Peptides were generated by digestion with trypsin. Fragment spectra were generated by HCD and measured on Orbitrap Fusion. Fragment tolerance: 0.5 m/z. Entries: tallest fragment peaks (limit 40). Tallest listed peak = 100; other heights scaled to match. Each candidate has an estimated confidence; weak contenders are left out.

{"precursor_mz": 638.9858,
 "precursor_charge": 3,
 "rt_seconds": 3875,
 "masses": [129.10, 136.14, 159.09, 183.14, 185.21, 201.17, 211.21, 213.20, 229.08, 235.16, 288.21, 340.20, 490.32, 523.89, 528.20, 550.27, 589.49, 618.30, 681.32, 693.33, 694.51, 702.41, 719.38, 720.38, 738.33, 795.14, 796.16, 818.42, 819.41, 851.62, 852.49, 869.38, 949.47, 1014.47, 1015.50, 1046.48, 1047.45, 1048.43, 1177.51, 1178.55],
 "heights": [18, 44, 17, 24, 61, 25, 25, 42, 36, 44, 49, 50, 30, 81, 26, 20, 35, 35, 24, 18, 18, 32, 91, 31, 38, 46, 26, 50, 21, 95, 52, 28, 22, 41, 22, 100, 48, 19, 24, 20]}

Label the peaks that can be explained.
| m/z | ion |
|---|---|
| 288.21 | y2 |
| 490.32 | y4 |
| 523.89 | y9^2 |
| 528.20 | b5 |
| 589.49 | y10^2 |
| 618.30 | y5 |
| 719.38 | y6 |
| 720.38 | y6+i |
| 738.33 | b7 |
| 818.42 | y7 |
| 819.41 | y7+i |
| 869.38 | b8 |
| 949.47 | y8 |
| 1046.48 | y9 |
| 1047.45 | y9+i |
| 1177.51 | y10 |

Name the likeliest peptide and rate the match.
TSPNQPIMPMVTQSDLR - 99%

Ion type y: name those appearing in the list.
y2, y4, y5, y6, y7, y8, y9 and y10.

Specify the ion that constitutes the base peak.
It is y9 at m/z 1046.48: the last 9 residues (PMVTQSDLR), charge 1+.